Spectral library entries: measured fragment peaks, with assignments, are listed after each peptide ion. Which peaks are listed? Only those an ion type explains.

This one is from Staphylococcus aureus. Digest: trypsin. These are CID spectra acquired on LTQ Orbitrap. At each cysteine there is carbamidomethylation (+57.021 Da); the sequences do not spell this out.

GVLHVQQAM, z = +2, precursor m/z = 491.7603
-----
150.0580:11 (y1)
221.0952:16 (y2)
331.1433:6 (y3-H2O)
332.1277:4 (y3-NH3)
349.1542:14 (y3)
381.7166:5 (b7 2+)
407.2402:4 (b4)
408.2302:15 (b8-H2O 2+)
408.7225:36 (b8-NH3 2+)
417.2352:100 (b8 2+)
477.2132:3 (y4)
478.2770:3 (internal LHVQ)
482.7551:19 (precursor-H2O 2+)
483.2493:32 (precursor-NH3 2+)
506.3090:4 (b5)
576.2805:3 (y5)
634.3677:31 (b6)
713.3392:2 (y6)
762.4263:54 (b7)
816.4376:4 (b8-NH3)
826.4248:3 (y7)
833.4638:97 (b8)
-----
Confidence: confident, 99%